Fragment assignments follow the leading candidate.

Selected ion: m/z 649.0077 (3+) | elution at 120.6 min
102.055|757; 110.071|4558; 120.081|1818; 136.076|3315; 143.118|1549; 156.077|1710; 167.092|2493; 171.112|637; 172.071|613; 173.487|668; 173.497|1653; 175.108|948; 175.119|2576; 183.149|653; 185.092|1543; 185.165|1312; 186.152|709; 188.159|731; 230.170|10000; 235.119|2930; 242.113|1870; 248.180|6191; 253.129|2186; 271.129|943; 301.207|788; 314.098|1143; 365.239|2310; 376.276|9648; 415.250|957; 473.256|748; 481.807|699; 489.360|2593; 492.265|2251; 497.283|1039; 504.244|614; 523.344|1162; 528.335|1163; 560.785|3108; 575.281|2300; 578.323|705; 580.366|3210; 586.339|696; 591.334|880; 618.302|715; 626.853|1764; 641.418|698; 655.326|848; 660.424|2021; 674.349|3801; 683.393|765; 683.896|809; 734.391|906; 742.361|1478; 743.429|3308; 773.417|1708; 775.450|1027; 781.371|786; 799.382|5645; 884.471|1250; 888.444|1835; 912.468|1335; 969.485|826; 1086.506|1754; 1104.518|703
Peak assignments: 376.276 -> y1; 489.360 -> y2; 660.424 -> y4; 775.450 -> y5; 492.265 -> b2; 655.326 -> b3; 742.361 -> b4; 799.382 -> b5; 912.468 -> b6; 969.485 -> b7; 781.371 -> b5-H2O; 884.471 -> a6; 120.081 -> imm(F); 136.076 -> imm(Y); 230.170 -> tag ion
Ranked matches:
  (+229.16)-FDYSGIGNSDGNLK(+229.16), 99%
Mods: a TMT 6/10/11-plex tag on the N-terminus and a TMT 6/10/11-plex tag on K14; Elemental formula: C80[13C]8H135N19[15N]2O28; Matched intensity: 37%; Cleavages seen: 10 of 13; Observed mass: 1944.001 Da; Order not fixed by the main ion series: F1-D2, N8-S9, G11-N12
Likely interfering peptide: (+229.16)-NC(+57.02)AVVDESVYGFK(+229.16) [z=3] - 504.244 -> b2; 523.344 -> y2; 575.281 -> b3; 580.366 -> y3; 674.349 -> b4; 743.429 -> y4; 773.417 -> b5; 888.444 -> b6; 1104.518 -> b8

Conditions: Sampled organism(s): Sus scrofa domesticus. Sample conditions: strain: Large White; material: myocardial tissue. Protease for the digest: trypsin. MS2 spectra: HCD, acquired on Orbitrap Fusion.